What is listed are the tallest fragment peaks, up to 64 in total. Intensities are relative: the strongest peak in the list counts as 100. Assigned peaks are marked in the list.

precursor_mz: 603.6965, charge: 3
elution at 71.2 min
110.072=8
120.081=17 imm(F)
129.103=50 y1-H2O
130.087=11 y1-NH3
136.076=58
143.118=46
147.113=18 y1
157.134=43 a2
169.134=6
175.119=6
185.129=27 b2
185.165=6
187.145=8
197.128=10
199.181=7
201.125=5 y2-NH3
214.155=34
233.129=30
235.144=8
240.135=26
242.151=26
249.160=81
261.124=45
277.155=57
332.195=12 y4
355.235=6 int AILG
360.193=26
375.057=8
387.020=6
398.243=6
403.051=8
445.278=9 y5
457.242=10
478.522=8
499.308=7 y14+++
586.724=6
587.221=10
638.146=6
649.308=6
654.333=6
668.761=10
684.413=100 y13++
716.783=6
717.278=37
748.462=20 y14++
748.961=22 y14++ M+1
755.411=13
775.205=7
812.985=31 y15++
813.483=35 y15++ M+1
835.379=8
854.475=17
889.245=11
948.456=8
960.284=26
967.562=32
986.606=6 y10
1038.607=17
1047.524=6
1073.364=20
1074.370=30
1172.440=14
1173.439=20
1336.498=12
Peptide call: ALEKPQRPFLAILGGAK
Posterior probability: 90%
Other possibilities: none
Monoisotopic mass: 1808.0672 Da; Explained intensity: 33%; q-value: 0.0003; From protein: Phosphoglycerate kinase (pgk1, Q7ZV29); Peptide ends: one end was not made by the enzyme; Order not shown by the fragments: A1-L2, P5-R7, P8-I12, G14-A16

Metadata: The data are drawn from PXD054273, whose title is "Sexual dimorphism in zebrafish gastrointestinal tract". Material from Danio rerio was analysed. Conditions of this sample: material: gastrointestinal tract. Enzyme used for proteolysis: trypsin. MS instrument: Q Exactive HF | fragmentation: HCD.